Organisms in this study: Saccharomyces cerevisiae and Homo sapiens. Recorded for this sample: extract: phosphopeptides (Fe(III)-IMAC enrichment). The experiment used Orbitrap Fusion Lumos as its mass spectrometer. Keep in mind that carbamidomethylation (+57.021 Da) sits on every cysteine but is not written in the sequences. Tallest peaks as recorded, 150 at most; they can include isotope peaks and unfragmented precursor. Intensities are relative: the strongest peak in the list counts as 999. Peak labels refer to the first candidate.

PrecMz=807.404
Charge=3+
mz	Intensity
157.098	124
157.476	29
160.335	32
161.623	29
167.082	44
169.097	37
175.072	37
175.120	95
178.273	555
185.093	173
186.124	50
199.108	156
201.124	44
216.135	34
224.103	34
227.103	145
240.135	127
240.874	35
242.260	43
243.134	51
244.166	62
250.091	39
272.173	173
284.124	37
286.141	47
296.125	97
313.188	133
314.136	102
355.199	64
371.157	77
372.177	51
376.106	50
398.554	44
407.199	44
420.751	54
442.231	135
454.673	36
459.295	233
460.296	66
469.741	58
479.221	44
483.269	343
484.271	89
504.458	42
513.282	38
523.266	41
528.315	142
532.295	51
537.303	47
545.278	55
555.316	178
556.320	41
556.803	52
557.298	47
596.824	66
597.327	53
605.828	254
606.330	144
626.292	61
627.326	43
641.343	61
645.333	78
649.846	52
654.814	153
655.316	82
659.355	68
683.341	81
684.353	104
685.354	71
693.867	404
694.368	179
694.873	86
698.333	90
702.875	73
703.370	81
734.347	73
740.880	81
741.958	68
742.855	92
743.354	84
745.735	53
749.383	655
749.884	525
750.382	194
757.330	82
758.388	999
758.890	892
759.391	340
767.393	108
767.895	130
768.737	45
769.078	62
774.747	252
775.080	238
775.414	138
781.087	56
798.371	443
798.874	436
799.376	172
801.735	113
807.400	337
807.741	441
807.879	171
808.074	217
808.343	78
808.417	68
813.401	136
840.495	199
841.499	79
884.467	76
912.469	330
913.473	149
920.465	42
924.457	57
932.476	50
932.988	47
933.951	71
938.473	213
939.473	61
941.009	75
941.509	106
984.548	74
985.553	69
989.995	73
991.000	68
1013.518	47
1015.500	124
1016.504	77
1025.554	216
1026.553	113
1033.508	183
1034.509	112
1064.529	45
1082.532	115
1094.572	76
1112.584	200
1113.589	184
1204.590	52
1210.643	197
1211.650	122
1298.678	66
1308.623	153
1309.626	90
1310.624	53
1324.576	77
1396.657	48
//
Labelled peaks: 459.295 (y4+); 626.292 (y5+ +S(ph)); 938.473 (y8+ +PSK); 469.741 (y8++); 1082.532 (y10+ +GS); 1308.623 (y12+ +PE); 654.814 (y12++); 989.995 (y18++); 185.093 (b2+ +SP); 314.136 (b3+ +E); 442.231 (b4+ +K); 555.316 (b5+ +I); 684.353 (b6+ +E); 813.401 (b7+ +E); 912.469 (b8+ +V); 1025.554 (b9+ +L); 513.282 (b9++); 1112.584 (b10+ +S); 556.803 (b10++); 528.315 (y5-H3PO4+); 840.495 (y8-H3PO4+); 920.465 (y8-H2O+); 420.751 (y8-H3PO4++); 984.548 (y10-H3PO4+); 1210.643 (y12-H3PO4+); 605.828 (y12-H3PO4++); 884.467 (y17-H3PO4++); 941.009 (y18-H3PO4++); 167.082 (b2-H2O+); 296.125 (b3-H2O+); 537.303 (b5-H2O+); 1094.572 (b10-H2O+); 932.476 (b18-H3PO4++); 157.098 (a2+); 286.141 (a3+); 774.747 (p-H3PO4+++); 801.735 (p-NH3+++); 807.400 (p+++); 199.108 (int PE-CO); 201.124 (int LS); 216.135 (int SK); 227.103 (int PE); 243.134 (int IE); 284.124 (int PEG); 313.188 (int PSK); 355.199 (int PEK); 371.157 (int SPEG); 372.177 (int IEE); 597.327 (int PEKIE); 460.296 (y4+ isotope); 556.320 (b5+ isotope); 557.298 (b10++ isotope); 606.330 (y12-H3PO4++ isotope); 655.316 (y12++ isotope); 685.354 (b6+ isotope); 775.080 (p-H3PO4+++ isotope); 775.414 (p-H3PO4+++ 2nd isotope); 807.741 (p+++ isotope); 808.074 (p+++ 2nd isotope); 808.417 (p+++ 3rd isotope); 841.499 (y8-H3PO4+ isotope); 913.473 (b8+ isotope); 932.988 (b18-H3PO4++ isotope); 939.473 (y8+ isotope); 941.509 (y18-H3PO4++ isotope); 985.553 (y10-H3PO4+ isotope); 1026.553 (b9+ isotope); 1113.589 (b10+ isotope); 1211.650 (y12-H3PO4+ isotope); 1309.626 (y12+ isotope); 1310.624 (y12+ 2nd isotope)
Best match: SPEKIEEVLSPEGSPSKS(ph)PSKK, near certain, 98%
PTMs: phosphorylation on S18 | Molecular formula: C101H171N26O40P | Theoretical neutral mass: 2419.1884 Da | Matched intensity: 45% | Bonds covered: 13 of 21